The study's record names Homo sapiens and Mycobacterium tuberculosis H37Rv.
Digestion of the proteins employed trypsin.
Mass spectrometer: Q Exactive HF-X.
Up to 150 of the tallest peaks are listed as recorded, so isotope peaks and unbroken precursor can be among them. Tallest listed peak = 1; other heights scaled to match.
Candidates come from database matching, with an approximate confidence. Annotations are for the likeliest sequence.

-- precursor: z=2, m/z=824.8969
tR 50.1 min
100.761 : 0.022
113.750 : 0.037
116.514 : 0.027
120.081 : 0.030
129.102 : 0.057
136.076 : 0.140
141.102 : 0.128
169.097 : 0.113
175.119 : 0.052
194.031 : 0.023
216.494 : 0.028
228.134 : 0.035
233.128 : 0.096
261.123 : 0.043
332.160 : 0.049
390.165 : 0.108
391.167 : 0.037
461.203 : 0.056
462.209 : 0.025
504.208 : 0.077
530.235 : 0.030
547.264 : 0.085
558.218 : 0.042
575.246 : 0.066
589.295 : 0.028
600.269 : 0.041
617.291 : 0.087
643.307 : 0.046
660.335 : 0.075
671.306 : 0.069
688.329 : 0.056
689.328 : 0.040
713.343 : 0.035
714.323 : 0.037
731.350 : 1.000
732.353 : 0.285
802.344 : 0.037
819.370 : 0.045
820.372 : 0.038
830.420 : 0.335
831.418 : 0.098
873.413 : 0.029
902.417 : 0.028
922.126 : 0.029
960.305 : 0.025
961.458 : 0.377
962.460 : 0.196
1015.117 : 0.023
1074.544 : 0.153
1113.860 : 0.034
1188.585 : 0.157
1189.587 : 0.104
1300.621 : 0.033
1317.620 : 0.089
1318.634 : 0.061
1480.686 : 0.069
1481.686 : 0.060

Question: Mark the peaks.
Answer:
136.076,Y immonium
141.102,a2+
169.097,b2+
175.119,y1+
228.134,internal NL
233.128,internal PY-CO
261.123,internal PY
332.160,b3+
390.165,internal PYE
391.167,internal PYE M+1
461.203,b4+
462.209,b4+ M+1
504.208,internal PYEN
530.235,y5-NH3+
547.264,y5+
558.218,b5-NH3+
575.246,b5+
617.291,internal PYENL
660.335,a6+
671.306,b6-NH3+
688.329,b6+
689.328,b6+ M+1
713.343,y7-H2O+
714.323,y7-NH3+
731.350,y7+
732.353,y7+ M+1
802.344,b7-NH3+
819.370,b7+
820.372,b7+ M+1
830.420,y8+
831.418,y8+ M+1
961.458,y9+
962.460,y9+ M+1
1074.544,y10+
1188.585,y11+
1189.587,y11+ M+1
1317.620,y12+
1318.634,y12+ M+1
1480.686,y13+
1481.686,y13+ M+1

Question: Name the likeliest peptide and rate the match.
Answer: APYENLMVPSPSMGR 99%

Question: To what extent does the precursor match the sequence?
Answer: The expected m/z is 824.8947, making the error +2.6 ppm.

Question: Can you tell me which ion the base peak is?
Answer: Ion: y7+. m/z: 731.350. Corresponds to the last 7 residues (PSPSMGR), charge 1+.

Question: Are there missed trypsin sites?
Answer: Zero.